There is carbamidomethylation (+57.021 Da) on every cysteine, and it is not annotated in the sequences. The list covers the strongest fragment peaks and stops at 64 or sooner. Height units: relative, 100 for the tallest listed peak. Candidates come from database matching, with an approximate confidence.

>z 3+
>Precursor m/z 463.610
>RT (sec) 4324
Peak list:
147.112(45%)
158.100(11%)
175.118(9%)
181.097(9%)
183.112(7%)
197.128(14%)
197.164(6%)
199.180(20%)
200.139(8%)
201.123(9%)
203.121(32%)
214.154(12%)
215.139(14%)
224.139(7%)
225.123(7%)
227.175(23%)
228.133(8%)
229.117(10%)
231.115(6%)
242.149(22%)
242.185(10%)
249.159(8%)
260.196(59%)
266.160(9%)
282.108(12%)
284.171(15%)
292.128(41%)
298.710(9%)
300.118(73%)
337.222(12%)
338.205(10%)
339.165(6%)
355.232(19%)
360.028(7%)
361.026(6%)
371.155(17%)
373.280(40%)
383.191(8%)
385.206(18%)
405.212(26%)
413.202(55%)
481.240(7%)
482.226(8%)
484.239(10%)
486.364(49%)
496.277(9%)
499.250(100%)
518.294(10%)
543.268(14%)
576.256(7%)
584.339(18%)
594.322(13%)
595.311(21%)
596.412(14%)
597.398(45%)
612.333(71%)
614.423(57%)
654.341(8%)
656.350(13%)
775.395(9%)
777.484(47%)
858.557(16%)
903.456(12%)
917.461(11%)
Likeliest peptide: KAPSDLYQIILK - 0.99
Calculated mass: 1387.8075 Da
Share of listed intensity explained: 74%
Taxon: Homo sapiens
Observed mass: 1387.808 Da
Peak assignments: y1 at 147.112; b2-NH3 at 183.112; int II-CO at 199.180; b2 at 200.139; int DL-CO at 201.123; int QI-CO at 214.154; int II at 227.175; int DL at 229.117; int QI at 242.149; y2-H2O at 242.185; y2 at 260.196; int PSD-H2O at 282.108; int YQ at 292.128; int PSD at 300.118; int QII at 355.232; int APSD at 371.155; y3 at 373.280; int LYQ at 405.212; int PSDL at 413.202; b5-H2O at 481.240; b5-NH3 at 482.226; y4 at 486.364; b5 at 499.250; int LYQI at 518.294; a6 at 584.339; b6-H2O at 594.322; b6-NH3 at 595.311; y5-NH3 at 597.398; b6 at 612.333; y5 at 614.423; b7 at 775.395; y6 at 777.484; b8 at 903.456

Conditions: The sample originates from Homo sapiens. Sample conditions: strain: RPTEC/TERT1; material: renal proximal tubular epithelial cells; genotype: APEX2 only; extract: streptavidin enrichment of biotinylated proteins. Protease for the digest: trypsin. Recorded on Q Exactive.